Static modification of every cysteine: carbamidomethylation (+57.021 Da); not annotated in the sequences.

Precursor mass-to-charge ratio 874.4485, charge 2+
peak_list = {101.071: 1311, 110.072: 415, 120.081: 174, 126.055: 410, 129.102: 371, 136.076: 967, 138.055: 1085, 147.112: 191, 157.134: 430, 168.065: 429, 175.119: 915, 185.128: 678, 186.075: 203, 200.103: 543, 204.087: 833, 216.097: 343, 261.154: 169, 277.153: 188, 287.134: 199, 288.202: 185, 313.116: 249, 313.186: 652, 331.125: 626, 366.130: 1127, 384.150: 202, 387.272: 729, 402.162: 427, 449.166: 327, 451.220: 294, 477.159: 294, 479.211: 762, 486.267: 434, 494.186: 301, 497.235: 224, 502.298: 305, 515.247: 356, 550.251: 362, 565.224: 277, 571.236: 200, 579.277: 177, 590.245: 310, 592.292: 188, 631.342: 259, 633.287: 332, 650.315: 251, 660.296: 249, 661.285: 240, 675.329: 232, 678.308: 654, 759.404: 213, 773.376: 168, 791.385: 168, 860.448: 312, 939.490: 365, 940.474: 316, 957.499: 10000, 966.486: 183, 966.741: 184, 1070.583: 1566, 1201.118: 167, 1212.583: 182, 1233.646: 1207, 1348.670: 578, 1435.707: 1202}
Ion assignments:
  101.071 Q immonium
  136.076 Y immonium
  157.134 a2
  175.119 y1
  185.128 b2
  200.103 int. AQ
  216.097 int. QS
  277.153 int. YI
  287.134 int. AQS
  288.202 y2
  313.116 int. QSD-H2O
  313.186 b3
  331.125 int. QSD
  366.130 int. SDY
  387.272 y3
  402.162 int. AQSD
  479.211 int. SDYI
  494.186 int. QSDY
  497.235 b5-H2O
  502.298 y4
  515.247 b5
  571.236 int. PTQQ[Deamidated]D
  631.342 y5
  650.315 a6
  660.296 b6-H2O
  661.285 b6-NH3
  678.308 b6
  759.404 y6
  773.376 b7-H2O
  860.448 y7
  939.490 y8-H2O
  940.474 y8-NH3
  957.499 y8
  1070.583 y9
  1233.646 y10
  1348.670 y11
  1435.707 y12
Proposed peptides:
* IAQSDYIPTQQ[Deamidated]DVLR, strong
Modified residues: deamidation on Q11
Formula: C76H122N20O27
Monoisotopic mass: 1746.8788 Da
Error: +2.1 ppm
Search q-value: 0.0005
From protein: Guanine nucleotide-binding protein G(i) subunit alpha-2 (Gnai2, P08752)
Species: Mus musculus
Observed mass: 1746.882 Da

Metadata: Taxon: Mus musculus. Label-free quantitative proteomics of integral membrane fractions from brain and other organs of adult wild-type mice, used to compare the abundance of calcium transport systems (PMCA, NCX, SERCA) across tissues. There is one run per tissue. The sample: genotype: wild type; material: lung; extract: integral membrane fraction (carbonate-extracted); time: adult. The enzyme used for digestion was trypsin.